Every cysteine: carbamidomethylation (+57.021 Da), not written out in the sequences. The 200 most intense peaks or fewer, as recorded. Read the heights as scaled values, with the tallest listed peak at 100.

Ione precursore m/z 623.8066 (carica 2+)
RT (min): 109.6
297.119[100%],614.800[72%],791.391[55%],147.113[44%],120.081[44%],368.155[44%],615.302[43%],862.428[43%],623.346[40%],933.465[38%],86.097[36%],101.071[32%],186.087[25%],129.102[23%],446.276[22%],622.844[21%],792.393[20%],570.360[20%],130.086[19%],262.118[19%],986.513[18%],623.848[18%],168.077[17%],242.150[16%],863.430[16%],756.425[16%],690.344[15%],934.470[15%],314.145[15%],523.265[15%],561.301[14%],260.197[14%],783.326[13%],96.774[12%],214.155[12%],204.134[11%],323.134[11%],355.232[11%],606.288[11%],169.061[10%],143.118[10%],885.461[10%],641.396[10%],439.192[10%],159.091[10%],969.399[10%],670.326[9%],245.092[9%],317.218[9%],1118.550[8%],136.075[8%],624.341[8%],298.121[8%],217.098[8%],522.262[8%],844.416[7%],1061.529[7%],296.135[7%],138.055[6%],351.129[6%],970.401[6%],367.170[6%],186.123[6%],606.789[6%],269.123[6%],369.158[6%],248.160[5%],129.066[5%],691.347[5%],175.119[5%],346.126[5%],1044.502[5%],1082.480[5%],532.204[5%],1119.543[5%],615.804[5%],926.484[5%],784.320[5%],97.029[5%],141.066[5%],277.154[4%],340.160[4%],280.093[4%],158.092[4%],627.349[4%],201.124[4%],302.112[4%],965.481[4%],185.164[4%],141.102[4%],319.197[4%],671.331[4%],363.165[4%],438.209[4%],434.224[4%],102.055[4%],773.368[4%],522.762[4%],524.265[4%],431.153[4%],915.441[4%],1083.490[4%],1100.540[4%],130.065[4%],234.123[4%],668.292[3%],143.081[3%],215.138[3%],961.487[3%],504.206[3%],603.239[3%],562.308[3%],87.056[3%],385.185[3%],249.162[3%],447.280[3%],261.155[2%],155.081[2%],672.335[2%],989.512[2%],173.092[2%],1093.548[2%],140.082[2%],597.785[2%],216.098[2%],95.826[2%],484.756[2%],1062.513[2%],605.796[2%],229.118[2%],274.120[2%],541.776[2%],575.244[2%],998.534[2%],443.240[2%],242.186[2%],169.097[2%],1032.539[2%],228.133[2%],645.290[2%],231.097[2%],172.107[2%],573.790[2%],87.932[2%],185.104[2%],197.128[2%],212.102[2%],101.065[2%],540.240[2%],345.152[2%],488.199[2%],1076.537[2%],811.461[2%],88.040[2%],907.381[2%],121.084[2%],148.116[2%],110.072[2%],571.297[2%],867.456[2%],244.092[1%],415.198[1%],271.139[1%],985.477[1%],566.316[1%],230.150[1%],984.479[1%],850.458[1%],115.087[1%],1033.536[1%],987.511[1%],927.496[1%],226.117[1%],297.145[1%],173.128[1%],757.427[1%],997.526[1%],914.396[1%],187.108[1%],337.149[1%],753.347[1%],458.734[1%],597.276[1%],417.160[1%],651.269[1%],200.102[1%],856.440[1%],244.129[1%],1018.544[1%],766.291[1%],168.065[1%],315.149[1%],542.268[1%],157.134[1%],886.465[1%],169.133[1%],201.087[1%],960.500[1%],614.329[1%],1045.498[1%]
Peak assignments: immonium L/I (86.097); immonium D (88.040); a1+ (101.071); immonium E (102.055); internal AA-CO (115.087); y1-H2O+ (129.102); y1-NH3+ (130.086); internal AA (143.081); y1+ (147.113); y1+ isotope (148.116); internal AT-H2O (155.081); a2+ (158.092); immonium W (159.091); b2-H2O+ (168.077); b2-NH3+ (169.061); internal QA-CO (172.107); internal AT (173.092); b2+ (186.087); internal QA (200.102); internal AAT-H2O (226.117); internal TE (231.097); y2-H2O+ (242.186); internal AAT (244.129); y2+ (260.197); internal QAA (271.139); internal DW-CO (274.120); b3-H2O+ (296.135); b3-NH3+ (297.119); b3-NH3+ isotope (298.121); internal DW (302.112); b3+ (314.145); b3+ isotope (315.149); internal TED (346.126); b4-H2O+ (367.170); b4-NH3+ (368.155); b4-NH3+ isotope (369.158); b4+ (385.185); internal DWI (415.198); internal ATED (417.160); internal EDW (431.153); b5-H2O+ (438.209); b5-NH3+ (439.192); y3+ (446.276); y3+ isotope (447.280); y9-H2O++ (522.262); y9-H2O++ isotope (522.762); internal TEDW (532.204); b6-NH3+ (540.240); y4+ (561.301); y4+ isotope (562.308); prec-H2O++ (614.800); prec-H2O++ isotope (615.302); prec-H2O++ 2nd isotope (615.804); b7-H2O+ (668.292); y5+ (690.344); y5+ isotope (691.347); b8-H2O+ (783.326); y6+ (791.391); y6+ isotope (792.393); y7-H2O+ (844.416); y7+ (862.428); y7+ isotope (863.430); y8+ (933.465); y8+ isotope (934.470); b9-H2O+ (969.399); b9-H2O+ isotope (970.401); y9-NH3+ (1044.502); y9-NH3+ isotope (1045.498); y9+ (1061.529); b10-H2O+ (1082.480); b10-H2O+ isotope (1083.490); y10-H2O+ (1100.540); y10+ (1118.550); y10+ isotope (1119.543)
Call: QGQAATEDWIK (99%)
Modified residues: none | Molecular formula: C54H83N15O19 | Calculated mass: 1245.5990 Da | Precursor error: -0.3 ppm | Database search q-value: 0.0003 | Observed mass: 1245.599 Da | Peptide ends: one end was not made by the enzyme | Stretches of unproven order: none

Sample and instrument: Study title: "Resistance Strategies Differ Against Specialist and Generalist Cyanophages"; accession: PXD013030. The sample: organism: Synechococcus; treatment: cyanophage infection. Digestion: trypsin. Spectra from Q Exactive, fragmentation method HCD.